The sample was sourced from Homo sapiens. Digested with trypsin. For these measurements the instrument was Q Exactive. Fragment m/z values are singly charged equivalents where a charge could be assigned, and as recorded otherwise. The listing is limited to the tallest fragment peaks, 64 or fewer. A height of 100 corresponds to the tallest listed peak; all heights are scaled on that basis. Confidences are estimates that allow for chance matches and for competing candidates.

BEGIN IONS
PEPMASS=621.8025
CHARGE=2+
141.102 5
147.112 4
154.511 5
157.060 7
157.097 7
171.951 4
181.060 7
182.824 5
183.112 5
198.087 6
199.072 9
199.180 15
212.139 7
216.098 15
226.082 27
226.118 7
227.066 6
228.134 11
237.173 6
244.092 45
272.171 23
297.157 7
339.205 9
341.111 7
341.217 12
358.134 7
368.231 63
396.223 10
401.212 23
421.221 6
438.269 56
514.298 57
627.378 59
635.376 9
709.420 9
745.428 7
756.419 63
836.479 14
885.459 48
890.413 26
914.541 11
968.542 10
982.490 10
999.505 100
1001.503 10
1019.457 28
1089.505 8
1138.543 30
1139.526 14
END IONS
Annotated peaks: 216.098 is a2, 226.082 is b2-H2O, 227.066 is b2-NH3, 244.092 is b2, 272.171 is y2, 341.111 is b3-NH3, 358.134 is b3, 401.212 is y3, 514.298 is y4, 627.378 is y5, 756.419 is y6, 885.459 is y7, 982.490 is y8-NH3, 999.505 is y8
Call: NENEEILERP
Probability: 0.99
Formula: C51H83N15O21
Calculated monoisotopic mass: 1241.5888 Da
Precursor error: +1.3 ppm
Share of listed intensity explained: 52%
Backbone bonds with an ion: 7 of 9
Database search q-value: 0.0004
Residues whose order the peaks leave open: N1-E2, R9-P10